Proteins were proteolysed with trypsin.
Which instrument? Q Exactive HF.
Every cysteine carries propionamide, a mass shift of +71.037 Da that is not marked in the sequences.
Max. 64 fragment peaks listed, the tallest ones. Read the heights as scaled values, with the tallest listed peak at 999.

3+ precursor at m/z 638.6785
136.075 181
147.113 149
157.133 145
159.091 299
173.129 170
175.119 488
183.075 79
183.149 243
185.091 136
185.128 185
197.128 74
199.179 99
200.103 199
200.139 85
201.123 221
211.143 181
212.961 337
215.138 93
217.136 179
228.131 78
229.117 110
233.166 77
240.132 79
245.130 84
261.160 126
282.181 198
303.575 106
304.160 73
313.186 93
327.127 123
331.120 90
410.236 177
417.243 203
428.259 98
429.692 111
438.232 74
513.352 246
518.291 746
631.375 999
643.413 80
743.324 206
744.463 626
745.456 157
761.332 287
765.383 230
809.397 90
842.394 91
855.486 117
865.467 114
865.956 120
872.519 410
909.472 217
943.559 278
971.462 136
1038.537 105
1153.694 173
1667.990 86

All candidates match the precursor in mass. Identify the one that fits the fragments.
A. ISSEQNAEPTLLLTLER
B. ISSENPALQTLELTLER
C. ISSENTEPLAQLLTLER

C
Per candidate, the matched b and y ions number 7 for A, 6 for B and 12 for C.

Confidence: almost certain
Assignments:
| m/z | ion |
|---|---|
| 631.38 | y5+ |
| 518.29 | y4+ |
| 744.46 | y6+ |
| 175.12 | y1+ |
| 872.52 | y7+ |
| 761.33 | b7+ |
| 943.56 | y8+ |
| 183.15 | int PL-CO |
| 201.12 | b2+ |
| 743.32 | b7-H2O+ |
| 417.24 | y3+ |
| 200.10 | int AQ |
| 282.18 | int PLA |
| 185.13 | int LA |
| 211.14 | int PL |
| 410.24 | int PLAQ |
| 1153.69 | y10+ |
| 173.13 | a2+ |
| 157.13 | int LA-CO |
| 971.46 | b9+ |
| 855.49 | y7-NH3+ |
| 428.26 | y7-NH3++ |
| 215.14 | int LT |
| 313.19 | int LAQ |
| 197.13 | int LT-H2O |
| 304.16 | y2+ |